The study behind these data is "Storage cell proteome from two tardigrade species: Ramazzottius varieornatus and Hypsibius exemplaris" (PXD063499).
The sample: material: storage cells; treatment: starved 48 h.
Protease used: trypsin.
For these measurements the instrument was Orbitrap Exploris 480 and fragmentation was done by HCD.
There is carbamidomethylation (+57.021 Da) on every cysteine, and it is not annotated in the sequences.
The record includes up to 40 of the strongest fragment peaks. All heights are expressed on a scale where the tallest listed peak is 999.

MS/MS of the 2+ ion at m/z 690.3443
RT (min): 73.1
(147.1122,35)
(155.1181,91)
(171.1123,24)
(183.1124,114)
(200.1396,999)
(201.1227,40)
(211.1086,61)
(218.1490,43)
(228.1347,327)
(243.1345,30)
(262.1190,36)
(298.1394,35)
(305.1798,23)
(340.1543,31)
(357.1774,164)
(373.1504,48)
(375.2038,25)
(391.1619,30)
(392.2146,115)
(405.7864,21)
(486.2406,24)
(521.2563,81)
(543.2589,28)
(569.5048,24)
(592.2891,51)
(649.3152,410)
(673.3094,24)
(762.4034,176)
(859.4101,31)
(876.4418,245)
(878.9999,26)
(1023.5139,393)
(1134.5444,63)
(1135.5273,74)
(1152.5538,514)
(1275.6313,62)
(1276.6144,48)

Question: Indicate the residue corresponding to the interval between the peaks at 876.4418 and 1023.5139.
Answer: The distance between the peaks is 147.0721, which fits the residue mass of phenylalanine (F), 147.0684.

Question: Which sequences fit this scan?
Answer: NIEFNLGAESSAK [0.99]

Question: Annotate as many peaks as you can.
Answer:
- y1, 147.1122
- internal-LG, 171.1123
- a2, 200.1396
- y2-NH3, 201.1227
- b2-NH3, 211.1086
- y2, 218.1490
- b2, 228.1347
- internal-IE, 243.1345
- internal-FN, 262.1190
- y3, 305.1798
- b3-NH3, 340.1543
- b3, 357.1774
- internal-EFN-H2O, 373.1504
- internal-FNL, 375.2038
- internal-EFN, 391.1619
- y4, 392.2146
- b4-H2O, 486.2406
- y5, 521.2563
- y6, 592.2891
- y7, 649.3152
- y8, 762.4034
- y9-NH3, 859.4101
- y9, 876.4418
- y10, 1023.5139
- y11-H2O, 1134.5444
- y11-NH3, 1135.5273
- y11, 1152.5538

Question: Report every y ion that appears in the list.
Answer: y1, y2, y3, y4, y5, y6, y7, y8, y9, y10 and y11.

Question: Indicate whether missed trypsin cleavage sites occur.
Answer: There are none.

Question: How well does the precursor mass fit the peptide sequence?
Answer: With a calculated m/z of 690.3437, the error comes to +0.9 ppm.